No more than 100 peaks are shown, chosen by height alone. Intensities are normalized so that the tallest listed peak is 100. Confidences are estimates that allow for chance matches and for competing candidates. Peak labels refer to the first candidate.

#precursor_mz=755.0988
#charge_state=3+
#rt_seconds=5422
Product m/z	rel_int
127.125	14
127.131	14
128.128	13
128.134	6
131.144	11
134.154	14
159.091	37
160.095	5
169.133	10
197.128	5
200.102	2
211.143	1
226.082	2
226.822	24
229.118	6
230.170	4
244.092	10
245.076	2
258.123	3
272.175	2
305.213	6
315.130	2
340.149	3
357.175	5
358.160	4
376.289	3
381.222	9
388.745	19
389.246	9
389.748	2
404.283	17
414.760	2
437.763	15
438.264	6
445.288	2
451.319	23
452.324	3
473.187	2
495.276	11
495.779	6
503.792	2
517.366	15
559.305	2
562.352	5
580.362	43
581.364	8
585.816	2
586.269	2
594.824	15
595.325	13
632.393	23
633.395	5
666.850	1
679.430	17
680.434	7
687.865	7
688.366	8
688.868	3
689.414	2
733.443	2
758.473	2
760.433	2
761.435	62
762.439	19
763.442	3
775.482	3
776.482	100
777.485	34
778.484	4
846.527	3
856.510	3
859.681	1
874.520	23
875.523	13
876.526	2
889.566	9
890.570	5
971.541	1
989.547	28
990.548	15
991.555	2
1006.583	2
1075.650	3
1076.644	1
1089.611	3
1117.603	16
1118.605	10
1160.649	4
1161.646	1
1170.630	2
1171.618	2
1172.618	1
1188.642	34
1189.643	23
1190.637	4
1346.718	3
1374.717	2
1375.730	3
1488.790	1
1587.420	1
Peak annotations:
127.125  tag reporter
127.131  tag reporter
128.128  tag reporter
128.134  tag reporter
131.144  tag reporter
134.154  tag reporter
159.091  immonium W
160.095  immonium W isotope
169.133  int. PV-CO
197.128  int. PV
200.102  int. QA
211.143  int. LP
229.118  int. LD
244.092  int. DQ
245.076  int. DE
258.123  int. AW
305.213  intact tag
315.130  int. DQA
340.149  int. LDE-H2O
357.175  int. LDQ
358.160  int. LDE
376.289  a1
388.745  y4++
389.246  y4++ isotope
389.748  y4++ 2nd isotope
404.283  b1
445.288  y5++
451.319  y1
452.324  y1 isotope
473.187  int. DELD
517.366  b2
562.352  y2-H2O
580.362  y2
581.364  y2 isotope
632.393  b3
633.395  b3 isotope
679.430  y3
680.434  y3 isotope
733.443  a4
758.473  y4-H2O
761.435  b4
762.439  b4 isotope
763.442  b4 2nd isotope
776.482  y4
777.485  y4 isotope
778.484  y4 2nd isotope
846.527  a5
856.510  b5-H2O
874.520  b5
875.523  b5 isotope
876.526  b5 2nd isotope
889.566  y5
890.570  y5 isotope
971.541  b6-H2O
989.547  b6
990.548  b6 isotope
991.555  b6 2nd isotope
1075.650  y6
1076.644  y6 isotope
1089.611  a7
1117.603  b7
1118.605  b7 isotope
1160.649  a8
1161.646  a8 isotope
1170.630  b8-H2O
1171.618  b8-NH3
1172.618  b8-NH3 isotope
1188.642  b8
1189.643  b8 isotope
1190.637  b8 2nd isotope
1346.718  a9
1374.717  b9
1375.730  b9 isotope
Best hit: [+304.2071]-VLDELDQAWLPVEK[+304.2071] [near certain, 99%]
Elemental formula: C92[13C]14H169N19[15N]4O30
Error: -0.5 ppm
Bond coverage: 13 of 13
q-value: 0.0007
Neutral mass: 2262.275 Da
Peptide ends: one end was not made by the enzyme

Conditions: enzyme=trypsin. The spectra were recorded on Orbitrap Fusion Lumos.